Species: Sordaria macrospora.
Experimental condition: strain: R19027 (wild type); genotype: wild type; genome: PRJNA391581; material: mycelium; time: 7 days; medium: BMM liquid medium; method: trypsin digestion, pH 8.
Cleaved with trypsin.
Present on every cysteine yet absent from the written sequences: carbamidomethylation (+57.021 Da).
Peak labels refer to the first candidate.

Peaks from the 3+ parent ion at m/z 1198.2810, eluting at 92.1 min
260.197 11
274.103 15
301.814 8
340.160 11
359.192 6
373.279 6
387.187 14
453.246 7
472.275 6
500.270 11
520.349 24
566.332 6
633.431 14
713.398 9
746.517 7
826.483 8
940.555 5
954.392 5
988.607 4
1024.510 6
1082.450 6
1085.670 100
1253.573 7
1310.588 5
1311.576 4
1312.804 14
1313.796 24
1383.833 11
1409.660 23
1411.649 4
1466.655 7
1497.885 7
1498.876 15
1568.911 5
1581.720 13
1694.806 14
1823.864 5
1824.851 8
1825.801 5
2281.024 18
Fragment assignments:
m/z 260.197: y2
m/z 274.103: b3
m/z 340.160: int(PNQ)
m/z 359.192: a4
m/z 373.279: y3
m/z 387.187: b4
m/z 453.246: int(PNQI)
m/z 472.275: a5
m/z 500.270: b5
m/z 520.349: y4
m/z 566.332: int(PNQII)
m/z 633.431: y5
m/z 713.398: int(PNQIIF)
m/z 746.517: y6
m/z 988.607: y8
m/z 1024.510: b10
m/z 1085.670: y9
m/z 1253.573: b12
m/z 1310.588: b13
m/z 1312.804: y11
m/z 1383.833: y12
m/z 1409.660: b14
m/z 1497.885: y13
m/z 1568.911: y14
m/z 1581.720: b16
m/z 1694.806: b17
m/z 2281.024: b23
Possible peptides: {"TGDLIQTSAHNDGVGDIENSANALNPNQIIFILK": 0.99}
Modifications: none; Elemental formula: C155H250N44O54; Calculated mass: 3591.8169 Da; Mass error: +1.2 ppm; Protein: DAGKc domain-containing protein (SMACR_01011, A0A8S8ZV22); Observed mass: 3591.821 Da